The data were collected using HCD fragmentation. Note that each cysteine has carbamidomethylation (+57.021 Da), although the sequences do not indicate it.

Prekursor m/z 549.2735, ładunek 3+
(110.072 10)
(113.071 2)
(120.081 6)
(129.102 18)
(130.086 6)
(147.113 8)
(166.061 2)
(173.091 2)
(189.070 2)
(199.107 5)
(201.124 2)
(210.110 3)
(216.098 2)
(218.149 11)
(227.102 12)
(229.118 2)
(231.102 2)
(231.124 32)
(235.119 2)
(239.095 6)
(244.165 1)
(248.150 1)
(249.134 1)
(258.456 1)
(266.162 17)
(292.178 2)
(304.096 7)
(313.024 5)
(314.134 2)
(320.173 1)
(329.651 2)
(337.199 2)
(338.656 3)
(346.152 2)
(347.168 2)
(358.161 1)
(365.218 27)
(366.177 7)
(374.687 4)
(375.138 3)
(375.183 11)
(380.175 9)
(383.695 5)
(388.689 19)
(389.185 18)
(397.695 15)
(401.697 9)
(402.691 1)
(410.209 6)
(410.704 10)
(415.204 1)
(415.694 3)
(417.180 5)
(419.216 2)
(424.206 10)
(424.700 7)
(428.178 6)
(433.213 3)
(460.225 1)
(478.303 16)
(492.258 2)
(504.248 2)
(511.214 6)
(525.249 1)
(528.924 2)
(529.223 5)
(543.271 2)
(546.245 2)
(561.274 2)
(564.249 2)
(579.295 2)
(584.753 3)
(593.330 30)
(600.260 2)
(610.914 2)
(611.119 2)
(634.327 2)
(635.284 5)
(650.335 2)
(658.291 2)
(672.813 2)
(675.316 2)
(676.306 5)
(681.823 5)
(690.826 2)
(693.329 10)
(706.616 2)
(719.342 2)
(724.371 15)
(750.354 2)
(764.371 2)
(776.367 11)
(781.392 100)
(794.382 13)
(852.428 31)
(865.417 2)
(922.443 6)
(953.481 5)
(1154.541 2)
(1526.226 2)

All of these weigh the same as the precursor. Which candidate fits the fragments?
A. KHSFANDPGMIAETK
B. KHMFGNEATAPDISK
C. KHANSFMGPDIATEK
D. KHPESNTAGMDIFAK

(D)

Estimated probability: 99%
Labelled peaks:
147.11	y1
218.15	y2
365.22	y3
478.30	y4
593.33	y5
724.37	y6
781.39	y7
852.43	y8
953.48	y9
1154.54	y11
690.83	y13(2+)
266.16	b2
492.26	b4
579.30	b5
693.33	b6
347.17	b6(2+)
794.38	b7
397.70	b7(2+)
865.42	b8
433.21	b8(2+)
922.44	b9
584.75	b11(2+)
750.35	b14(2+)
129.10	y1-H2O
130.09	y1-NH3
201.12	y2-NH3
764.37	y7-NH3
525.25	y10-H2O(2+)
681.82	y13-H2O(2+)
248.15	b2-H2O
249.13	b2-NH3
561.27	b5-H2O
675.32	b6-H2O
676.31	b6-NH3
338.66	b6-NH3(2+)
776.37	b7-H2O
388.69	b7-H2O(2+)
389.19	b7-NH3(2+)
424.21	b8-H2O(2+)
424.70	b8-NH3(2+)
543.27	prec-H2O(3+)
173.09	int. TA
189.07	int. GM
199.11	int. PE-CO
216.10	int. NT
227.10	int. PE
229.12	int. DI
235.12	int. HP
304.10	int. GMD
314.13	int. PES
417.18	int. GMDI
428.18	int. PESN
529.22	int. PESNT
600.26	int. PESNTA
110.07	Imm-H
120.08	Imm-F